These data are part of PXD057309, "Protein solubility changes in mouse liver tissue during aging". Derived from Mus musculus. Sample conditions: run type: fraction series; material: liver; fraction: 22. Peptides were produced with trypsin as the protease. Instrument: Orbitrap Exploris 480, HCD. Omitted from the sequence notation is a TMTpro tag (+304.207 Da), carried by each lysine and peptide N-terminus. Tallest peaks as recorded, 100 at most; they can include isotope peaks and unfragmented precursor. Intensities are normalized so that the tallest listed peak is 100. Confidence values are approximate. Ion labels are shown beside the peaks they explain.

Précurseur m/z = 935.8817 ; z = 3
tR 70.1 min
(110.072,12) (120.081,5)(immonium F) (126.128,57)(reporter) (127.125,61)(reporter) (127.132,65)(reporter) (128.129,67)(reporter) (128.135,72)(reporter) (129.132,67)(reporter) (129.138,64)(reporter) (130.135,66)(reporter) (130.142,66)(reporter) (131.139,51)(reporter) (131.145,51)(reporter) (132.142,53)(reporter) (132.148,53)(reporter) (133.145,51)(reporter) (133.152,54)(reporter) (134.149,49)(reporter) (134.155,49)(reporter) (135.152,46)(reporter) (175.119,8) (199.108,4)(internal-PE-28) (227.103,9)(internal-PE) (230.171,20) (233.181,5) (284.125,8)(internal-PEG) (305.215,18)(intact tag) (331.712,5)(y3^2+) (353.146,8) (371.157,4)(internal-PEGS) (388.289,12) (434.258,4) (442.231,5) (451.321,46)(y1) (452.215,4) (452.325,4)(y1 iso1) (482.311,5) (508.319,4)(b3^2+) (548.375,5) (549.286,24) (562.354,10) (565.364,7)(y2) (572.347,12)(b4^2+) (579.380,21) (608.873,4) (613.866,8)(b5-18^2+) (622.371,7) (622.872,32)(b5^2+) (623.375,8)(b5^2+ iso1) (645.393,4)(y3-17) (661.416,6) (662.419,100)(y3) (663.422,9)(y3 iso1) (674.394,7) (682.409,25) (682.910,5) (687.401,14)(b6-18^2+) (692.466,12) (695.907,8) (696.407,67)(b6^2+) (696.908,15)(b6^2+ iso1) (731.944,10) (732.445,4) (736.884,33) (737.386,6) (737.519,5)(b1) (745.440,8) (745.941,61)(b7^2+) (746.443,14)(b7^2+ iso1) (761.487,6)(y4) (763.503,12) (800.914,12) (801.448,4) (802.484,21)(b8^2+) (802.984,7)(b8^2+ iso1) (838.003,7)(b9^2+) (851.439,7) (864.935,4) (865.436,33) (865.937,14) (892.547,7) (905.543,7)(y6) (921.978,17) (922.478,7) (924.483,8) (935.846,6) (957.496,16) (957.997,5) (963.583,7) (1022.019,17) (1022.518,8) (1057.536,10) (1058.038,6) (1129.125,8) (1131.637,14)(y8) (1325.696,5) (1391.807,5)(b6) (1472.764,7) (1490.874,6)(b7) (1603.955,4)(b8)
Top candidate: KFMQTFVLAPEGSVPNK, almost certain
Formula: C111[13C]21H212N24[15N]6O33S | Calculated monoisotopic mass: 2804.6080 Da | Explained intensity: 76% | Cleavages seen: 13 of 16 | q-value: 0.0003 | From protein: Ras GTPase-activating protein-binding protein 2 (G3bp2, P97379) | Residues: 107-123 | Taxon: Mus musculus | Order not shown by the fragments: F2-M3, P10-E11, G12-S13